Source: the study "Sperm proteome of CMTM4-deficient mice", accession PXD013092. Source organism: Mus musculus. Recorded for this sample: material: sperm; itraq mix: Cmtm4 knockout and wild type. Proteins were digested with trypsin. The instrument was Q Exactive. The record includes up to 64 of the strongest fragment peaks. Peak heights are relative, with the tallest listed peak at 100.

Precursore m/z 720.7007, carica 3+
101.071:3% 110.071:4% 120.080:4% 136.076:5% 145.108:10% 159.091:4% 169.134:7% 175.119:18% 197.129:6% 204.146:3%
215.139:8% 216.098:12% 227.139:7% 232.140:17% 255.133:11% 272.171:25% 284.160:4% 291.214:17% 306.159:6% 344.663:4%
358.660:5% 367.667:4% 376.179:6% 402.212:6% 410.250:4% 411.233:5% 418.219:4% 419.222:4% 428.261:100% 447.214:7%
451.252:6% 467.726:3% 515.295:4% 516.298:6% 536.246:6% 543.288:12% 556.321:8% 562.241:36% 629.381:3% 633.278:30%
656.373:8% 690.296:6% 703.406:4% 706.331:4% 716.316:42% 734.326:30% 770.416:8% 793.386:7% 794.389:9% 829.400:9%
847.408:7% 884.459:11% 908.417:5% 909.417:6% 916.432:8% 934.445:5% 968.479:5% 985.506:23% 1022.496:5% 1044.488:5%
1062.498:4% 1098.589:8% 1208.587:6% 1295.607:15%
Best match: (+144.10)-AC(+57.02)ADATLSQITNNIDPVGR (secure, 99%)
Molecular formula: C86[13C]3H150N27[15N]O32S | Precursor error: +1.9 ppm | Bond coverage: 16 of 18 | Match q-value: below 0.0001 | Measured neutral mass: 2159.080 Da | Residues whose order the peaks leave open: A1-C2, P16-V17
Labelled peaks: 428.26 = y4, 716.32 = b6-H2O, 562.24 = b4, 734.33 = b6, 633.28 = b5, 985.51 = y9, 175.12 = y1, 232.14 = y2, 216.10 = internal-SQ, 543.29 = y5, 884.46 = y8, 145.11 = whole tag, 829.40 = b7-H2O, 916.43 = b8-H2O, 215.14 = internal-TL, 770.42 = y7, 656.37 = y6, 1098.59 = y10, 847.41 = b7, 447.21 = b3, 169.13 = internal-PV-CO, 376.18 = b2, 197.13 = internal-PV, 934.45 = b8, 968.48 = y9-NH3, 1044.49 = b9-H2O, 411.23 = y4-NH3, 1062.50 = b9, 410.25 = y4-H2O, 419.22 = a3, 706.33 = a6, 101.07 = immonium Q